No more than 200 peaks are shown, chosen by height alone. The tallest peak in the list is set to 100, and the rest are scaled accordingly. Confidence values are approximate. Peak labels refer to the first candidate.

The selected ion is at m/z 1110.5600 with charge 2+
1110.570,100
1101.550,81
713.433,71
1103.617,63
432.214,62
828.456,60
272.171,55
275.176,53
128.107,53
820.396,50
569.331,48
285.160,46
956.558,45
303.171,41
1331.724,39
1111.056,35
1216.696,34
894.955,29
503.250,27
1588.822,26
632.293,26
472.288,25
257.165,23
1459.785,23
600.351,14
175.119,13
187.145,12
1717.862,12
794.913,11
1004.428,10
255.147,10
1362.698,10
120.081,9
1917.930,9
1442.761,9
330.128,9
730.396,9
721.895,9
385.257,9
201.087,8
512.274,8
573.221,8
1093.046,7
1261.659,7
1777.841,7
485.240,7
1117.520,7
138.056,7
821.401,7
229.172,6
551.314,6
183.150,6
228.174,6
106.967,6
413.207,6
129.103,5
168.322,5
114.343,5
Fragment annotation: 175.119 y1 +R, 272.171 y2 +P, 385.257 y3 +L, 472.288 y4 +S, 600.351 y5 +Q, 713.433 y6 +I, 828.456 y7 +D, 956.558 y8 +K, 1103.617 y9 +F, 1216.696 y10 +L, 1331.724 y11 +D, 1459.785 y12 +Q, 730.396 y12^2, 1588.822 y13 +E, 794.913 y13^2, 1717.862 y14 +E, 894.955 y15^2 +A, 1917.930 y16 +E, 303.171 b2 +[Acetyl]-LF, 432.214 b3 +E, 503.250 b4 +A, 632.293 b5 +E, 1004.428 b8 +EQD, 1117.520 b9 +L, 255.147 y2-17, 1442.761 y12-17, 721.895 y12-17^2, 285.160 b2-18, 485.240 b4-18, 128.107 a1, 275.176 a2, 1101.550 prec-18^2, 201.087 internal EA, 330.128 internal EAE, 120.081 immonium F
Leading candidate: [Acetyl]-LFEAEEQDLFKDIQSLPR
Match confidence: highly likely, 85%
Mods: acetylation on the N-terminus
Elemental formula: C100H154N24O33
Calculated monoisotopic mass: 2219.1110 Da
Precursor mass error: -2.5 ppm
Bonds covered: 16 of 17
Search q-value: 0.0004
Source protein: EH domain-containing protein 1 (EHD1, Q9H4M9)
Location: 270-287
Neutral mass: 2219.105 Da

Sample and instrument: The specimen is from Homo sapiens. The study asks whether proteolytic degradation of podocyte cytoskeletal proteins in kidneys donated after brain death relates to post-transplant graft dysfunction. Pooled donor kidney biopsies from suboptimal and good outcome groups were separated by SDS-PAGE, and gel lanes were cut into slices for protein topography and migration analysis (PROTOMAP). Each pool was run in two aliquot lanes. Sample conditions: run type: fraction series; material: kidney cortex biopsy, pooled; fraction: gel slice 12. Proteolytic enzyme: trypsin. Spectrometer: Q Exactive HF.